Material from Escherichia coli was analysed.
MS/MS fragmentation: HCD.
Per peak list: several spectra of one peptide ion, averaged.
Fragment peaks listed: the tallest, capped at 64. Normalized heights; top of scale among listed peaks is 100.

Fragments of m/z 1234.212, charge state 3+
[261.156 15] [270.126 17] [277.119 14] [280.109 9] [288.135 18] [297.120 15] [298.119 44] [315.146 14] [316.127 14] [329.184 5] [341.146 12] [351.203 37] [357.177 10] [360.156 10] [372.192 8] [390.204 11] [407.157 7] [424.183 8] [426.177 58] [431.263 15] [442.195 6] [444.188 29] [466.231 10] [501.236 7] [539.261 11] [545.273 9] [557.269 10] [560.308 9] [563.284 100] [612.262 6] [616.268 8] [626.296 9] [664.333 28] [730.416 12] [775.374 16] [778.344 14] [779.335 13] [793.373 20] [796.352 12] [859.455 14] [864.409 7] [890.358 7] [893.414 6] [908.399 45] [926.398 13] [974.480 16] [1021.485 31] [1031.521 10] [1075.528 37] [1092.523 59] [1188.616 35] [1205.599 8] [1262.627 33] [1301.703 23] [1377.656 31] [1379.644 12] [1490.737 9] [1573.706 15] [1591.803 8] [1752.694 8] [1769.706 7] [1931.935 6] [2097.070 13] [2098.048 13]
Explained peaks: y3 at 351.203 | y4 at 466.231 | y5 at 563.284 | y6 at 664.333 | y7 at 793.373 | y8 at 908.399 | y9 at 1021.485 | y10 at 1092.523 | y11 at 1205.599 | y12 at 1262.627 | y13 at 1377.656 | y14 at 1490.737 | y18 at 1931.935 | b2 at 316.127 | b3 at 444.188 | b4 at 557.269 | b14 at 1769.706 | y5-18 at 545.273 | b2-18 at 298.119 | b3-18 at 426.177 | b4-18 at 539.261 | b5-18 at 626.296 | b8-18 at 926.398 | b14-17 at 1752.694 | a2 at 288.135 | int WQ at 315.146 | int QLS at 329.184 | int PNE at 341.146 | int DGIA at 357.177 | int PDF at 360.156 | int PNET at 442.195
Peptide: EWQLSDNAAYMHYC[+57.0215]PNETIDGIAIDETPDFGK - secure, 99%
Share of listed intensity explained: 62%
Residues whose order the peaks leave open: E1-W2, S5-C14, P15-T18, F30-K32